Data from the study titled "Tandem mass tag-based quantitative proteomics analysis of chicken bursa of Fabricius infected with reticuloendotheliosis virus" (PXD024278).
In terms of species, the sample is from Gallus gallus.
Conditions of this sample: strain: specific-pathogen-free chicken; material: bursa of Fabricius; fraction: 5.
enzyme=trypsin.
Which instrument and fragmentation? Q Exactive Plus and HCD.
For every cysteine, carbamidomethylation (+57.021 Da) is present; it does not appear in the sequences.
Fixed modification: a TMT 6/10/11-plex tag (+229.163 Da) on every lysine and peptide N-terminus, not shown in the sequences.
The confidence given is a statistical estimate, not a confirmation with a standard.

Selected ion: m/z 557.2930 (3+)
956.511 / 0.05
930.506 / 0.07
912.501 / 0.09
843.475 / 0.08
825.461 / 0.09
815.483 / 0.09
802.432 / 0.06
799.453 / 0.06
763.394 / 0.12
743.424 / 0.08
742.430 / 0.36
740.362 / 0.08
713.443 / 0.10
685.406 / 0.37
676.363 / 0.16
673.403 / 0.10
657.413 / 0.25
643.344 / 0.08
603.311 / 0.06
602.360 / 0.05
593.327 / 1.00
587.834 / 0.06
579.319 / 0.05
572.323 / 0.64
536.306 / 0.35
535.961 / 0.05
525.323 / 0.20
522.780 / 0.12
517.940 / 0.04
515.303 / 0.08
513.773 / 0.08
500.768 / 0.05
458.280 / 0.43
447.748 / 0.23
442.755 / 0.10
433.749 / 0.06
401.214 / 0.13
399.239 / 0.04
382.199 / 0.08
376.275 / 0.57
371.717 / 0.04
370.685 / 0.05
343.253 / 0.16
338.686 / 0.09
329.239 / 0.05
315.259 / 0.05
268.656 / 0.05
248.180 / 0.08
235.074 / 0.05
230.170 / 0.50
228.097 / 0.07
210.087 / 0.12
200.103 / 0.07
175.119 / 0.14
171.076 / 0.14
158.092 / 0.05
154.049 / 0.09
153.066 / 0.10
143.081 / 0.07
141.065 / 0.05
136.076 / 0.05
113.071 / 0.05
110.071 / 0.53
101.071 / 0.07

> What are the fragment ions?
* 230.170 = intact tag
* 235.074 = internal SM(+15.99)
* 268.656 = y2²⁺
* 315.259 = a1
* 338.686 = y4-CH4SO²⁺
* 343.253 = b1
* 370.685 = y4²⁺
* 376.275 = y1
* 458.280 = b2
* 515.303 = b3
* 535.961 = prec-CH4SO³⁺
* 536.306 = y2
* 572.323 = b4
* 593.327 = y3
* 657.413 = a5
* 676.363 = y4-CH4SO
* 685.406 = b5
* 740.362 = y4
* 742.430 = b6
* 763.394 = y5-CH4SO
* 815.483 = a7
* 825.461 = b7-H2O
* 843.475 = b7
* 912.501 = b8-H2O
* 930.506 = b8

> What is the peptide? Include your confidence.
LN(+0.98)GGLGTSM(+15.99)GCK
Confidence: 99%

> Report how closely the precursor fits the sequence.
By calculation the m/z is 557.2933, which means an error of -0.5 ppm.

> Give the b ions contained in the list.
b1, b2, b3, b4, b5, b6, b7 and b8.

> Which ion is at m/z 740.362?
m/z: 740.362 | Ion: y4 | Description: the last 4 residues (MGCK), charge 1+